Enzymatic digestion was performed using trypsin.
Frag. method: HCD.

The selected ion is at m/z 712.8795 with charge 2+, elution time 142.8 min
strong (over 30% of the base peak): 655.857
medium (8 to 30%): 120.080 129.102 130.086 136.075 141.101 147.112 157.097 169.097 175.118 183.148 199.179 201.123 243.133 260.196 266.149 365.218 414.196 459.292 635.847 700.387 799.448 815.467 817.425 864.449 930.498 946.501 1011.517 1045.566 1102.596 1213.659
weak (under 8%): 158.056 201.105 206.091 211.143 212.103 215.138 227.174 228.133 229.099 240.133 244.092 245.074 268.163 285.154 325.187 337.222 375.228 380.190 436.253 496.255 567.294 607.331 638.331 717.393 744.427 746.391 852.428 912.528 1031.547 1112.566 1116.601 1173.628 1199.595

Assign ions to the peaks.
m/z 129.102: y1-H2O
m/z 130.086: y1-NH3
m/z 147.112: y1
m/z 212.103: b2
m/z 260.196: y2
m/z 266.149: internal PPA
m/z 268.163: internal PAV
m/z 365.218: internal PPAV
m/z 380.190: b4
m/z 414.196: internal AVDQ
m/z 459.292: y4
m/z 496.255: internal PPAVM
m/z 567.294: internal PPAVMA
m/z 607.331: y12++
m/z 655.857: y13++
m/z 744.427: y7
m/z 815.467: y8
m/z 946.501: y9
m/z 1045.566: y10
m/z 1116.601: y11
m/z 1213.659: y12

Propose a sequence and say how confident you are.
(carb)-APPAVMAAVDQALK, near certain, 99%